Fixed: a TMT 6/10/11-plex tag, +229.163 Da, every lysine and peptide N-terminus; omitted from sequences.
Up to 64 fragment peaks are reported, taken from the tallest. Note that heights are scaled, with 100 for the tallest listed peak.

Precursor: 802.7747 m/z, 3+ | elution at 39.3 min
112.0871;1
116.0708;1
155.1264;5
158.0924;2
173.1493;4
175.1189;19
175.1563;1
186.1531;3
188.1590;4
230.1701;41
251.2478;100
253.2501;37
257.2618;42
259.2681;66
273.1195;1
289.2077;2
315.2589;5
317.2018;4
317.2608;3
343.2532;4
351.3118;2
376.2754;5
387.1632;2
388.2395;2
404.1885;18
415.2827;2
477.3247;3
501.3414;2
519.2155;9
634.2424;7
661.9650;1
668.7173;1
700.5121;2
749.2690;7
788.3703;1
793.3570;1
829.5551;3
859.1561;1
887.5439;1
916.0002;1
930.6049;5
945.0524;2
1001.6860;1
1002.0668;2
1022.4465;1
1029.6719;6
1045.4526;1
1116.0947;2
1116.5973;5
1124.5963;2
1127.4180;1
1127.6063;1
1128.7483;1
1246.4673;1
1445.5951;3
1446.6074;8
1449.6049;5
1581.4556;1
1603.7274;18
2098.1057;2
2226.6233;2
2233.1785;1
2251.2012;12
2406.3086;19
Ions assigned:
- 175.1189: y1 +R
- 404.1885: y3 +ND
- 519.2155: y4 +D
- 634.2424: y5 +D
- 749.2690: y6 +D
- 343.2532: b1 +I
- 700.5121: b2 +K
- 829.5551: b3 +E
- 415.2827: b3^2
- 930.6049: b4 +T
- 1029.6719: b5 +V
- 1128.7483: b6 +V
- 1002.0668: b12^2
- 1116.5973: b14^2 +ND
- 158.0924: y1-17
- 273.1195: y2-17
- 387.1632: y3-17
- 315.2589: a1
- 2406.3086: precursor
- 112.0871: imm. R-17
- 230.1701: cleaved tag
Peptide: IKETVVGKDDDDNDR - confident
Monoisotopic mass: 2405.3007 Da; Precursor error: +0.7 ppm; Intensity explained: 31%; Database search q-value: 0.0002; Order not fixed by the main ion series: G7-D9, N13-D14

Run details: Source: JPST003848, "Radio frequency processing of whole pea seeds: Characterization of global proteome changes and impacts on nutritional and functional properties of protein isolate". Sampled organism(s): Lathyrus oleraceus subsp. oleraceus. The sample: material: seed protein isolate. Enzyme: trypsin. Spectra from Q Exactive.